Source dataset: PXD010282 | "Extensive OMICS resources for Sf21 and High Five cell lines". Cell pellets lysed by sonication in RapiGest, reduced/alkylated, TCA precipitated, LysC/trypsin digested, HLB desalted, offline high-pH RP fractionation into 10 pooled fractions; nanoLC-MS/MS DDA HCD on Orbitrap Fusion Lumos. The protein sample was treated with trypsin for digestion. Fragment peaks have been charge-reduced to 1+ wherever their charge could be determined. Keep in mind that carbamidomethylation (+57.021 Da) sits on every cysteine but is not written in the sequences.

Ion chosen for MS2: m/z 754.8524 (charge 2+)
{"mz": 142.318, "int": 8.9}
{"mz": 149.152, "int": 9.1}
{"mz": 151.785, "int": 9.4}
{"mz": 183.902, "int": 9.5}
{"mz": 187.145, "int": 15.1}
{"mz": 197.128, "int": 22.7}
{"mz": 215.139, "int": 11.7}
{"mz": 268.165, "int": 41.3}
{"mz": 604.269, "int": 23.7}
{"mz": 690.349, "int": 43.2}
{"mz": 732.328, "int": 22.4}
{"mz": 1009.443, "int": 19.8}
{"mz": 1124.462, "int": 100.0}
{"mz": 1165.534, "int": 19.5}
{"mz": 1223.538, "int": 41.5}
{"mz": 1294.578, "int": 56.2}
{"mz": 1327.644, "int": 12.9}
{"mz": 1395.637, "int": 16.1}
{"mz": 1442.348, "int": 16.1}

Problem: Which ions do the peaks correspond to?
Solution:
y5: 604.269
y6: 732.328
y8: 1009.443
y9: 1124.462
y10: 1223.538
y11: 1294.578
y12: 1395.637
b2: 215.139
b2-H2O: 197.128
b3-H2O: 268.165
a2: 187.145

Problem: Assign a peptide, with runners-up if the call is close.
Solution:
1. ITAVDNYQGEENR, probability 0.99

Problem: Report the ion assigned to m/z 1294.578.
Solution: m/z 1294.578, ion y11, the last 11 residues (AVDNYQGEENR), charge 1+.

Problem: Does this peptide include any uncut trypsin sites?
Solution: No.

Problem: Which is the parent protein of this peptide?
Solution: SFRICE_002370 (SFRICE_002370, A0A2H1W9U5, Spodoptera frugiperda), residues 1042 to 1054; it is shared, with other genes numbering 2.

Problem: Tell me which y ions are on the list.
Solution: y5, y6, y8, y9, y10, y11 and y12.